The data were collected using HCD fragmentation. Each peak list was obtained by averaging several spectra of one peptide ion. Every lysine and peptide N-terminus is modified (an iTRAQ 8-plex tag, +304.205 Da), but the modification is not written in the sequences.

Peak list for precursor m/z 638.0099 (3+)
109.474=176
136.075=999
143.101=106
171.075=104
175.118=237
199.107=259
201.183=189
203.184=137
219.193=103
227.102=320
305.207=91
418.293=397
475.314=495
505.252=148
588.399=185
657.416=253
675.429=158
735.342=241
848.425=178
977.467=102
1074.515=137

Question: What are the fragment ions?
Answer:
y1 +R	175.118
y4 +MQA	505.252
y6 +TE	735.342
y7 +L	848.425
y8 +E	977.467
y9 +P	1074.515
b1 +L	418.293
b2 +G	475.314
b3 +I	588.399
b4 +S	675.429
b4-H2O	657.416
internal PE-CO	199.107
internal PE	227.102
immonium Y	136.075
cleaved tag	305.207

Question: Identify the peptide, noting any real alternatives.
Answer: LGISYPELTEMQAR
Confidence in the match: near certain, 99%
Not ruled out: n/a

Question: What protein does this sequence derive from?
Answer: Pyruvate, phosphate dikinase 1, chloroplastic (PPDK, O23404), residues 761 to 774.